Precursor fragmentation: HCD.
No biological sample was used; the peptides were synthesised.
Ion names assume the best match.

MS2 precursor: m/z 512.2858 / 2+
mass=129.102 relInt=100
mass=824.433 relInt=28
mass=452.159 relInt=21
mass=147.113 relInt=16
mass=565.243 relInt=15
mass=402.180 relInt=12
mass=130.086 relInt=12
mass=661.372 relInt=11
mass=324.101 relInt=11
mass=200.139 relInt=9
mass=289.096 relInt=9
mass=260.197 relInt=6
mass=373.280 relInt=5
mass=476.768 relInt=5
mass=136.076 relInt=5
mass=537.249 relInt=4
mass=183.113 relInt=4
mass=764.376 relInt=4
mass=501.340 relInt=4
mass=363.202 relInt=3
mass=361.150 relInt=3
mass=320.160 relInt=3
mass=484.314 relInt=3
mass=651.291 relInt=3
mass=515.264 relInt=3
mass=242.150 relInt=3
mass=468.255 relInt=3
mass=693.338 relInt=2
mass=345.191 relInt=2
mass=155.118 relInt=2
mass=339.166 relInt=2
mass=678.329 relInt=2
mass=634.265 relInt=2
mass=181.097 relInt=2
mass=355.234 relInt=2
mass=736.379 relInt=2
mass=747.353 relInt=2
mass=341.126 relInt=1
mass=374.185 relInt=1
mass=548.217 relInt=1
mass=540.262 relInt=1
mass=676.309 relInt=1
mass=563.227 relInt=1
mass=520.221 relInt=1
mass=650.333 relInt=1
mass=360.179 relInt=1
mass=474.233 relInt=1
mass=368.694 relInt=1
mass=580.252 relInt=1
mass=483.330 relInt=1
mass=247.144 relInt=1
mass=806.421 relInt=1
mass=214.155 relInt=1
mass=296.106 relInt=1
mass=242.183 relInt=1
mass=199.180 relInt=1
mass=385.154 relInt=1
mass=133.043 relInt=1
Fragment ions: y1 147.113 | y2 260.197 | y3 373.280 | y4 501.340 | y5 661.372 | y6 824.433 | y7²⁺ 476.768 | b2 200.139 | b3 363.202 | b5 651.291 | b6 764.376 | y1-H2O 129.102 | y1-NH3 130.086 | y4-H2O 483.330 | y4-NH3 484.314 | y7-NH3²⁺ 468.255 | b2-NH3 183.113 | b3-H2O 345.191 | b5-NH3 634.265 | b6-NH3 747.353 | a6 736.379 | internal QLI 355.234 | internal C[Carbamidomethyl]QL 402.180 | internal YC[Carbamidomethyl]Q 452.159 | internal C[Carbamidomethyl]QLI 515.264 | internal YC[Carbamidomethyl]QL 565.243 | internal KYC[Carbamidomethyl]Q 580.252 | C(cam) immonium 133.043 | Y immonium 136.076
Top hit: AKYC[Carbamidomethyl]QLIK
How sure: 99%
Modified residues: carbamidomethylation on C4
Calculated monoisotopic mass: 1022.5583 Da
Mass error: -1.2 ppm
Neutral mass: 1022.557 Da